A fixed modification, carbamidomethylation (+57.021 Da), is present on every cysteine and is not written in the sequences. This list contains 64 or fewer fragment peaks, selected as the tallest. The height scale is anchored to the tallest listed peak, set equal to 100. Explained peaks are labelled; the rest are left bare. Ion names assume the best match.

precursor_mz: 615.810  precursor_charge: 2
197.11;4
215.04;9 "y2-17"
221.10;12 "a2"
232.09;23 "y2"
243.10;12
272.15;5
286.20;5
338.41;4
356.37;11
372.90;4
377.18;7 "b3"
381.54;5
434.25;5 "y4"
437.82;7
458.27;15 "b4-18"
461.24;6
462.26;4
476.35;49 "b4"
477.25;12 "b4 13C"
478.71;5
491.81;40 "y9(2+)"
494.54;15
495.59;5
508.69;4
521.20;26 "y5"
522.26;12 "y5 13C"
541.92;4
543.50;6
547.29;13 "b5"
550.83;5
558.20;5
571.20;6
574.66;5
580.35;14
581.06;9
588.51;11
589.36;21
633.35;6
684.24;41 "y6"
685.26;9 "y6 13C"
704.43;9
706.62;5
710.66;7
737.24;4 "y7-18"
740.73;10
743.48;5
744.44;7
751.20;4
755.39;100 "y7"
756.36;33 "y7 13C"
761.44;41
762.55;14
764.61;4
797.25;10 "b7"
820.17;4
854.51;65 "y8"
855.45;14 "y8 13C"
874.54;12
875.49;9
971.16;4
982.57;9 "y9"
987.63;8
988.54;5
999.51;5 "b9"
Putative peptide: TFKVAYSSDGR 99%
Bonds covered: 7 of 10 | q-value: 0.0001

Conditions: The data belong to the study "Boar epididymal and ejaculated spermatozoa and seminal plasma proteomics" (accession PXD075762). Source species: Sus scrofa domesticus. Experimental condition: strain: Pietrain; material: epididymal spermatozoa; health: mature fertile; fraction: gel band 14; extract: SDS extraction, SDS-PAGE in-gel tryptic digest. Cleaved with trypsin. Instrument used: LTQ Orbitrap Velos. Fragmentation used: CID. MS2 resolution: low (0.5 m/z tolerance).